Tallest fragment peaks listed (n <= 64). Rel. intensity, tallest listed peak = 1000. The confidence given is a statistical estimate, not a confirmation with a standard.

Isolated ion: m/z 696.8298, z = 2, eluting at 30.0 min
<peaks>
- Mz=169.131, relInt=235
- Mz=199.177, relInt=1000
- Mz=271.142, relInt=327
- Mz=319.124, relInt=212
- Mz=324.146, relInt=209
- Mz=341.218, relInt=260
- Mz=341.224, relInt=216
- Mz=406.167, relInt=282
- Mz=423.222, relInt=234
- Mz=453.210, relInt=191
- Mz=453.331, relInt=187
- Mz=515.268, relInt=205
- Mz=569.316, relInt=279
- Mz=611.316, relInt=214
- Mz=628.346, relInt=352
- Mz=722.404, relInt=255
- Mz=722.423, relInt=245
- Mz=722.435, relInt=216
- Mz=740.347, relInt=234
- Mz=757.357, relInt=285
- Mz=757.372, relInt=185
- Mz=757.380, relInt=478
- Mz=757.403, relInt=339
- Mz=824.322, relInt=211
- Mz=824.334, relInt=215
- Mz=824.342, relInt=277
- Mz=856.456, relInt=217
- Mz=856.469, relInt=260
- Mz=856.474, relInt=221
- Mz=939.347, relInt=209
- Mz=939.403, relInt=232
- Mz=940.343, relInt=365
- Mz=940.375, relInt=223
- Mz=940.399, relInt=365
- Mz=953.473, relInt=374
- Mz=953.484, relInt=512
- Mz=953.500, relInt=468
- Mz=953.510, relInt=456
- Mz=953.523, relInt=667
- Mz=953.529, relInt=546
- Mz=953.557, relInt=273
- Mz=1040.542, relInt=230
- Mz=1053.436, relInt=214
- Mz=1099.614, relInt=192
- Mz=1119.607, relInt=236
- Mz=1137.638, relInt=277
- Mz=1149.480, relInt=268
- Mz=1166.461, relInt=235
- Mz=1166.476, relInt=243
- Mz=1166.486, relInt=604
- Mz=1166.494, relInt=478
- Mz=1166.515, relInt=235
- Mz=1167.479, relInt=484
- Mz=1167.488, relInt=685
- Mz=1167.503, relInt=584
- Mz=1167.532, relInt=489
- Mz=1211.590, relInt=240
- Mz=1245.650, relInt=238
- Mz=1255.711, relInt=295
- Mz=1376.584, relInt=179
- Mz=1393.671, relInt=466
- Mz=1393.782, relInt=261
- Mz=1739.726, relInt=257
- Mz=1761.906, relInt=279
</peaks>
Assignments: 406.167: y3 +HSY; 824.322: y7; 939.347: y8 +D; 1166.476: y10 +NL; 341.218: b3 +LIN; 199.177: a2
Putative peptide: LINLDSCIDHSY - 90%
Mods: none | Molecular formula: C60H93N15O21S | Calculated monoisotopic mass: 1391.6391 Da | Mass error: +4.3 ppm | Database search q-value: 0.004 | Organism: Homo sapiens | Order not shown by the fragments: S6-D9, H10-Y12
Likely also present: VPPEVTVLTNSPVELREPN (3+), giving 423.222: b4; 628.346: y5; 722.404: b7; 757.380: y6; 856.456: y7; 953.500: y8; 1040.542: y9

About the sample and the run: Species of origin: Homo sapiens. Conditions of this sample: run type: fraction series; strain: IHW09063; material: HLA-homozygous B lymphoblastoid cells; medium: RPMI with 15% fetal bovine serum and sodium pyruvate; extract: HLA-DQ-bound peptides (SPVL3 antibody affinity eluate); fraction: RP-HPLC fraction 23. The analysis was done without digesting the sample with a protease. Mass spectrometer: TripleTOF 5600.